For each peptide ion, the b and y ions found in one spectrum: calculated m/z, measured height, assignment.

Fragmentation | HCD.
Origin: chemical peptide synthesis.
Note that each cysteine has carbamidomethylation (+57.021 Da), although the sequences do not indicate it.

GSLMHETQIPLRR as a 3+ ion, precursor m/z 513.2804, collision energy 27
145.061, 26 <b(2)>
175.119, 54 <y(1)>
258.145, 138 <b(3)>
271.182, 55 <y(4)^2+>
327.724, 9 <y(5)^2+>
389.185, 15 <b(4)>
391.753, 12 <y(6)^2+>
442.277, 142 <y(7)^2+>
442.700, 17 <b(8)^2+>
444.304, 6 <y(3)>
506.799, 388 <y(8)^2+>
526.244, 41 <b(5)>
541.357, 85 <y(4)>
575.328, 999 <y(9)^2+>
640.848, 557 <y(10)^2+>
655.287, 20 <b(6)>
682.361, 20 <b(12)^2+>
697.390, 130 <y(11)^2+>
756.334, 5 <b(7)>
883.547, 5 <y(7)>
884.393, 33 <b(8)>
997.477, 8 <b(9)>

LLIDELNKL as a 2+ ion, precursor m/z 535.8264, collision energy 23
132.102, 47 <y(1)>
227.175, 594 <b(2)>
260.197, 35 <y(2)>
340.259, 67 <b(3)>
374.240, 44 <y(3)>
422.742, 112 <y(7)^2+>
455.286, 28 <b(4)>
470.279, 54 <b(8)^2+>
479.284, 34 <y(8)^2+>
487.324, 48 <y(4)>
584.329, 39 <b(5)>
616.366, 71 <y(5)>
697.413, 33 <b(6)>
731.393, 372 <y(6)>
811.456, 35 <b(7)>
844.477, 999 <y(7)>
939.551, 52 <b(8)>
957.562, 112 <y(8)>

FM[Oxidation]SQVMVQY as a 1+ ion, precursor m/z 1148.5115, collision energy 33
295.111, 999 <b(2)>
310.140, 160 <y(2)>
382.143, 316 <b(3)>
510.202, 629 <b(4)>
609.270, 685 <b(5)>
740.311, 276 <b(6)>
839.379, 72 <b(7)>
967.438, 64 <b(8)>

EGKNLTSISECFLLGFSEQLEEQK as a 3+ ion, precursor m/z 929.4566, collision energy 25
147.113, 63 <y(1)>
275.171, 76 <y(2)>
404.214, 117 <y(3)>
533.257, 208 <y(4)>
542.293, 55 <b(5)>
569.275, 58 <y(9)^2+>
597.786, 22 <y(10)^2+>
610.285, 54 <b(11)^2+>
643.341, 69 <b(6)>
646.341, 131 <y(5)>
654.328, 102 <y(11)^2+>
683.819, 118 <b(12)^2+>
710.870, 38 <y(12)^2+>
730.373, 35 <b(7)>
740.361, 232 <b(13)^2+>
774.399, 137 <y(6)>
796.903, 95 <b(14)^2+>
825.414, 106 <b(15)^2+>
843.457, 128 <b(8)>
864.419, 32 <y(14)^2+>
898.948, 35 <b(16)^2+>
903.442, 145 <y(7)>
942.464, 32 <b(17)^2+>
990.474, 403 <y(8)>
1059.532, 41 <b(10)>
1071.015, 26 <b(19)^2+>
1137.542, 257 <y(9)>
1194.564, 999 <y(10)>
1219.562, 35 <b(11)>
1307.648, 293 <y(11)>
1366.631, 56 <b(12)>
1420.732, 68 <y(12)>
1479.715, 52 <b(13)>
1592.799, 32 <b(14)>

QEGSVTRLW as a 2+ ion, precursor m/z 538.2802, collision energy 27
205.097, 176 <y(1)>
258.108, 176 <b(2)>
315.130, 27 <b(3)>
318.181, 82 <y(2)>
337.703, 49 <y(5)^2+>
379.693, 6 <b(7)^2+>
381.219, 20 <y(6)^2+>
402.162, 22 <b(4)>
409.730, 24 <y(7)^2+>
436.235, 70 <b(8)^2+>
474.282, 176 <y(3)>
575.330, 999 <y(4)>
674.398, 452 <y(5)>
758.379, 19 <b(7)>
761.430, 149 <y(6)>
818.452, 850 <y(7)>
871.463, 42 <b(8)>
947.495, 114 <y(8)>

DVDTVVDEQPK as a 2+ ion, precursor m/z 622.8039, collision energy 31
147.113, 480 <y(1)>
215.103, 418 <b(2)>
244.166, 602 <y(2)>
330.130, 178 <b(3)>
372.224, 86 <y(3)>
431.177, 270 <b(4)>
501.267, 253 <y(4)>
565.290, 135 <y(10)^2+>
616.294, 416 <y(5)>
715.362, 999 <y(6)>
814.430, 329 <y(7)>
915.478, 237 <y(8)>
1030.505, 475 <y(9)>

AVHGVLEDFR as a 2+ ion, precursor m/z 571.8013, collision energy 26
171.113, 17 <b(2)>
175.119, 37 <y(1)>
308.172, 212 <b(3)>
322.187, 502 <y(2)>
365.193, 75 <b(4)>
437.214, 25 <y(3)>
464.262, 69 <b(5)>
486.749, 999 <y(8)^2+>
536.283, 39 <y(9)^2+>
566.257, 39 <y(4)>
577.346, 30 <b(6)>
679.341, 115 <y(5)>
706.388, 16 <b(7)>
778.409, 98 <y(6)>
821.415, 206 <b(8)>
835.431, 357 <y(7)>
972.490, 65 <y(8)>

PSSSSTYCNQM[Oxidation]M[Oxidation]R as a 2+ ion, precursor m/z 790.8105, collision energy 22
185.092, 317 <b(2)>
272.124, 318 <b(3)>
359.156, 391 <b(4)>
446.188, 382 <b(5)>
547.236, 368 <b(6)>
698.768, 713 <y(11)^2+>
710.299, 409 <b(7)>
711.291, 606 <y(5)>
871.322, 999 <y(6)>
1034.385, 873 <y(7)>
1135.433, 625 <y(8)>
1222.465, 480 <y(9)>
1309.497, 413 <y(10)>

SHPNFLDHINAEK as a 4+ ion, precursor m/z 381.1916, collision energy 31
147.113, 338 <y(1)>
225.098, 999 <b(2)>
276.155, 84 <y(2)>
322.151, 39 <b(3)>
347.193, 112 <y(3)>
356.193, 320 <y(6)^2+>
413.706, 414 <y(7)^2+>
436.194, 261 <b(4)>
461.235, 274 <y(4)>
470.248, 128 <y(8)^2+>
574.320, 300 <y(5)>
583.262, 169 <b(5)>
711.378, 50 <y(6)>
826.405, 54 <y(7)>

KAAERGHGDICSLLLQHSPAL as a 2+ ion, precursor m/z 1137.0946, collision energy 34
132.102, 58 <y(1)>
203.139, 91 <y(2)>
300.192, 564 <y(3)>
387.224, 221 <y(4)>
518.270, 151 <b(10)^2+>
524.283, 130 <y(5)>
556.320, 148 <b(5)>
598.285, 241 <b(11)^2+>
641.802, 570 <b(12)^2+>
698.344, 999 <b(13)^2+>
750.401, 126 <b(7)>
754.886, 696 <b(14)^2+>
807.422, 68 <b(8)>
811.428, 316 <b(15)^2+>
875.457, 177 <b(16)^2+>
922.449, 928 <b(9)>
943.986, 88 <b(17)^2+>
987.502, 137 <b(18)^2+>
1035.533, 125 <b(10)>

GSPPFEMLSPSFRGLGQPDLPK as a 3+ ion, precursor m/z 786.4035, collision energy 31
145.061, 29 <b(2)>
147.113, 100 <y(1)>
242.114, 34 <b(3)>
244.166, 999 <y(2)>
339.166, 28 <b(4)>
357.250, 284 <y(3)>
486.235, 16 <b(5)>
569.329, 127 <y(5)>
615.277, 36 <b(6)>
697.388, 19 <y(6)>
706.388, 411 <y(13)^2+>
746.318, 28 <b(7)>
749.904, 241 <y(14)^2+>
754.409, 42 <y(7)>
806.446, 195 <y(15)^2+>
859.402, 15 <b(8)>
871.967, 230 <y(16)^2+>
924.515, 30 <y(9)>
936.488, 206 <y(17)^2+>
1010.022, 179 <y(18)^2+>
1057.522, 11 <b(20)^2+>
1058.548, 419 <y(19)^2+>
1107.075, 38 <y(20)^2+>
1411.769, 37 <y(13)>
1498.801, 24 <y(14)>

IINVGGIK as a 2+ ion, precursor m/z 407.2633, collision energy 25
147.113, 37 <y(1)>
227.175, 211 <b(2)>
260.197, 12 <y(2)>
317.218, 18 <y(3)>
341.218, 40 <b(3)>
350.721, 20 <y(7)^2+>
374.240, 99 <y(4)>
473.308, 67 <y(5)>
587.351, 999 <y(6)>
700.435, 388 <y(7)>